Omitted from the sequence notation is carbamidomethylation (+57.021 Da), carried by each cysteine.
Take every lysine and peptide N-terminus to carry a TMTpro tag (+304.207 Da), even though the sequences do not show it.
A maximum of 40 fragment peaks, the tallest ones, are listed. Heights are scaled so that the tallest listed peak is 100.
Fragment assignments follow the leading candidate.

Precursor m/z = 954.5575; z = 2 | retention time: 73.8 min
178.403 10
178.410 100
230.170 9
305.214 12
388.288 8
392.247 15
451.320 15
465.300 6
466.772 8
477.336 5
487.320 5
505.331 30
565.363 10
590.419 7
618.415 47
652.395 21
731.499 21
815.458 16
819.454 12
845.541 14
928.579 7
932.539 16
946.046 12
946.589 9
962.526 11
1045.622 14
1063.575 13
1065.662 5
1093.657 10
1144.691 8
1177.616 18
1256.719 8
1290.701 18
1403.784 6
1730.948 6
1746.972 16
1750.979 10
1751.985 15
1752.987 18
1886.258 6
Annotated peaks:
451.320,y1
565.363,y2
652.395,y3
815.458,y4
962.526,y5
1063.575,y6
1177.616,y7
1290.701,y8
1403.784,y9
392.247,b1
505.331,b2
618.415,b3
731.499,b4
845.541,b5
946.589,b6
1093.657,b7
1256.719,b8
487.320,b2-H2O
928.579,b6-H2O
477.336,a2
590.419,a3
1065.662,a7
946.046,parent-NH3²⁺
305.214,whole tag
What it could be:
  SLIINTFYSNK (prob. 99%)
PTMs: only the fixed ones | Chemical formula: C76[13C]14H144N16[15N]4O24 | Calculated mass: 1907.1013 Da | Error: -0.5 ppm | Explained intensity: 56% | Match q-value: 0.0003 | Observed mass: 1907.100 Da | Order not fixed by the main ion series: none

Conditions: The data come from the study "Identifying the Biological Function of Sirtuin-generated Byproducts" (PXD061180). Species of origin: Homo sapiens. Conditions of this sample: strain: HCT116; material: cell lysate; extract: soluble fraction after 48-58 °C heat gradient; multiplexed treatments: water control, O-acetyl-ADP-ribose, ADP-ribose, nicotinamide, NAD, AMP (1 mM each). Digestion of the proteins employed trypsin. Spectra from Orbitrap Fusion Lumos, fragmentation method HCD.